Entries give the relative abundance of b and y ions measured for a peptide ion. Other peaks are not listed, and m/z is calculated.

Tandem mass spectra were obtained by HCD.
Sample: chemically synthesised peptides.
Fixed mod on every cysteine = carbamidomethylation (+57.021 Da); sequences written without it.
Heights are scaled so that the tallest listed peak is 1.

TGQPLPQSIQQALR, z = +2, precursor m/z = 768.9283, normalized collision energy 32
1040.585 = 1.000 <y9>
520.796 = 0.730 <y9++>
1250.722 = 0.390 <y11>
287.135 = 0.260 <b3>
815.473 = 0.170 <y7>
384.188 = 0.120 <b4>
497.272 = 0.110 <b5>
159.076 = 0.100 <b2>
615.357 = 0.090 <y5>
175.119 = 0.060 <y1>
625.864 = 0.060 <y11++>
943.532 = 0.060 <y8>
728.441 = 0.050 <y6>
1153.669 = 0.050 <y10>
359.240 = 0.040 <y3>
487.299 = 0.040 <y4>
577.338 = 0.040 <y10++>
288.203 = 0.030 <y2>
472.270 = 0.010 <y8++>

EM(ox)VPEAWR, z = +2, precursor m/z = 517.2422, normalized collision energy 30
658.331 = 1.000 <y5>
329.669 = 0.300 <y5++>
757.399 = 0.230 <y6>
277.085 = 0.220 <b2>
432.235 = 0.090 <y3>
561.278 = 0.050 <y4>
175.119 = 0.040 <y1>
376.154 = 0.040 <b3>
361.198 = 0.030 <y2>
379.203 = 0.020 <y6++>

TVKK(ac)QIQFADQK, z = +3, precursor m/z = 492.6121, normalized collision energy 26
638.356 = 1.000 <y10++>
608.304 = 0.740 <y5>
736.362 = 0.360 <y6>
275.171 = 0.300 <y2>
627.382 = 0.300 <b5>
461.235 = 0.230 <y4>
201.123 = 0.210 <b2>
314.195 = 0.150 <b5++>
687.891 = 0.150 <y11++>
740.466 = 0.130 <b6>
370.737 = 0.100 <b6++>
390.198 = 0.100 <y3>
434.766 = 0.080 <b7++>
849.446 = 0.080 <y7>
499.324 = 0.050 <b4>
147.113 = 0.040 <y1>
574.309 = 0.040 <y9++>
601.332 = 0.040 <b10++>
868.525 = 0.040 <b7>
425.227 = 0.030 <y7++>
508.300 = 0.030 <b8++>
304.656 = 0.010 <y5++>
368.685 = 0.010 <y6++>
977.505 = 0.010 <y8>
1147.611 = 0.010 <y9>

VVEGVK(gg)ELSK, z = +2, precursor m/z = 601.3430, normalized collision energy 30
1003.542 = 1.000 <y8>
874.499 = 0.540 <y7>
199.144 = 0.520 <b2>
718.409 = 0.280 <y5>
551.809 = 0.180 <y9++>
502.275 = 0.160 <y8++>
234.145 = 0.110 <y2>
476.271 = 0.110 <y4>
385.208 = 0.080 <b4>
817.478 = 0.080 <y6>
1102.610 = 0.080 <y9>
147.113 = 0.070 <y1>
328.187 = 0.070 <b3>
347.229 = 0.050 <y3>
437.753 = 0.040 <y7++>
484.277 = 0.030 <b5>
409.243 = 0.020 <y6++>
968.541 = 0.020 <b8>
359.708 = 0.010 <y5++>
726.414 = 0.010 <b6>
855.457 = 0.010 <b7>

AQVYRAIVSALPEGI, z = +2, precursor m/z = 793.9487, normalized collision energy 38
415.219 = 1.000 <y4>
1059.595 = 0.640 <b10>
1172.679 = 0.520 <b11>
988.557 = 0.150 <b9>
200.103 = 0.130 <b2>
802.457 = 0.120 <b7>
132.102 = 0.110 <y1>
318.166 = 0.100 <y3>
618.336 = 0.090 <b5>
689.373 = 0.090 <b6>
901.525 = 0.090 <b8>
785.440 = 0.080 <y8>
189.123 = 0.070 <y2>
299.171 = 0.070 <b3>
528.303 = 0.060 <y5>
401.732 = 0.030 <b7++>
451.266 = 0.020 <b8++>
1288.726 = 0.020 <y12>

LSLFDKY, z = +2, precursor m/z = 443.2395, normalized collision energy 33
201.123 = 1.000 <b2>
572.271 = 0.870 <y4>
310.176 = 0.790 <y2>
685.356 = 0.730 <y5>
425.203 = 0.580 <y3>
182.081 = 0.140 <y1>
314.207 = 0.070 <b3>
343.181 = 0.040 <y5++>

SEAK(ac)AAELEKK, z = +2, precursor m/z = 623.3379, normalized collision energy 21
515.301 = 1.000 <y9++>
788.451 = 0.670 <y7>
717.414 = 0.330 <y6>
971.468 = 0.310 <b9>
275.208 = 0.280 <y2>
1029.594 = 0.270 <y9>
458.225 = 0.250 <b4>
479.782 = 0.210 <y8++>
958.557 = 0.190 <y8>
217.082 = 0.170 <b2>
529.262 = 0.140 <b5>
646.377 = 0.130 <y5>
147.113 = 0.100 <y1>
517.334 = 0.070 <y4>
600.299 = 0.060 <b6>
288.119 = 0.050 <b3>
404.250 = 0.050 <y3>
729.341 = 0.050 <b7>
579.822 = 0.040 <y10++>

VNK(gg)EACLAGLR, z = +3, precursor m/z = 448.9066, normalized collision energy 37
416.262 = 1.000 <y4>
345.224 = 0.470 <y3>
529.346 = 0.460 <y5>
175.119 = 0.310 <y1>
760.413 = 0.200 <y7>
689.376 = 0.180 <y6>
889.456 = 0.160 <y8>
214.119 = 0.080 <b2>
288.203 = 0.060 <y2>
456.257 = 0.050 <b3>
656.336 = 0.030 <b5>
816.367 = 0.030 <b6>
328.672 = 0.020 <b5++>
585.299 = 0.020 <b4>

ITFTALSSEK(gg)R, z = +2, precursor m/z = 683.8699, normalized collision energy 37
720.363 = 1.000 <y5>
833.448 = 0.860 <y6>
904.485 = 0.800 <y7>
1005.532 = 0.680 <y8>
1152.601 = 0.460 <y9>
633.331 = 0.280 <y4>
417.257 = 0.270 <y2>
215.139 = 0.250 <b2>
175.119 = 0.220 <y1>
1253.648 = 0.150 <y10>
546.299 = 0.070 <y3>
463.255 = 0.050 <b4>

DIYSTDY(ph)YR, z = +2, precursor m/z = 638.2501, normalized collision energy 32
884.319 = 1.000 <y6>
1047.382 = 0.740 <y7>
797.287 = 0.560 <y5>
229.118 = 0.310 <b2>
696.239 = 0.290 <y4>
581.212 = 0.220 <y3>
175.119 = 0.090 <y1>
392.182 = 0.050 <b3>
338.182 = 0.040 <y2>
399.147 = 0.030 <y5++>
524.195 = 0.020 <y7++>
479.214 = 0.010 <b4>
580.737 = 0.010 <y8++>

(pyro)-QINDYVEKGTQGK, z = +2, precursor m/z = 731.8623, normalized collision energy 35
454.193 = 1.000 <b4>
490.262 = 0.390 <y5>
339.166 = 0.370 <b3>
204.134 = 0.320 <y2>
747.400 = 0.310 <y7>
618.357 = 0.250 <y6>
846.468 = 0.250 <y8>
617.257 = 0.140 <b5>
505.269 = 0.130 <y9++>
225.123 = 0.120 <b2>
147.113 = 0.110 <y1>
332.193 = 0.110 <y3>
433.241 = 0.110 <y4>
1009.531 = 0.080 <y9>
619.804 = 0.050 <y11++>
423.738 = 0.040 <y8++>
562.783 = 0.040 <y10++>
716.325 = 0.040 <b6>
1124.558 = 0.040 <y10>
1131.532 = 0.020 <b10>
1030.484 = 0.010 <b9>